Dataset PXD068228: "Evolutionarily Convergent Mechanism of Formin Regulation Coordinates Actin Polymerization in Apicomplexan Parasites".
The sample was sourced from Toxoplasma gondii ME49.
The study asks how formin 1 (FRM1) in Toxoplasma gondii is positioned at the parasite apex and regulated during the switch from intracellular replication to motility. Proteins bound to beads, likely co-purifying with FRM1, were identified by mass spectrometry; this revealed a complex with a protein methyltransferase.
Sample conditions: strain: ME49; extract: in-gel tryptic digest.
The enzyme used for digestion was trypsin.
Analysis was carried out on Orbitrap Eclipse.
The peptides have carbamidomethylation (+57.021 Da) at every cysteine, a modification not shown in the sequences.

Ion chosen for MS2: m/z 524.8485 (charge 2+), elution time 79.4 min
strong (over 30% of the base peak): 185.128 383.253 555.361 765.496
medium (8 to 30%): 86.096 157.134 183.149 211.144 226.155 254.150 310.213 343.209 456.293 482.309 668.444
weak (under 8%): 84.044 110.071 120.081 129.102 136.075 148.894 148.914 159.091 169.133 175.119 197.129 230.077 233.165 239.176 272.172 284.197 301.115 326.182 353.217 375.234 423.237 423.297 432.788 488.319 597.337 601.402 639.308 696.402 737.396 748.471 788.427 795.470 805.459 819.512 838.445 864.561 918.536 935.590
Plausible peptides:
- LAVPLVIPAR (0.99)
Modified residues: none; Calculated mass: 1047.6805 Da; Mass error: +1.9 ppm; Intensity explained: 79%; Backbone bonds with an ion: 7 of 9; Measured neutral mass: 1047.682 Da; Order not shown by the fragments: L1-A2, P8-A9
Peak identities: y(7) 765.50 | y(7) 2+ 383.25 | y(5) 555.36 | b(2) 185.13 | y(6) 668.44 | int(PL-CO) 183.15 | int(PL) 211.14 | y(4) 456.29 | Imm-L/I 86.10 | y(3) 343.21 | int(VPL) 310.21 | a(2) 157.13 | y(7)-NH3 748.47 | y(1) 175.12 | b(3) 284.20 | y(3)-NH3 326.18 | y(8) 864.56 | y(8) 2+ 432.79 | int(PLVI) 423.30 | int(VP-CO) 169.13 | int(VP) 197.13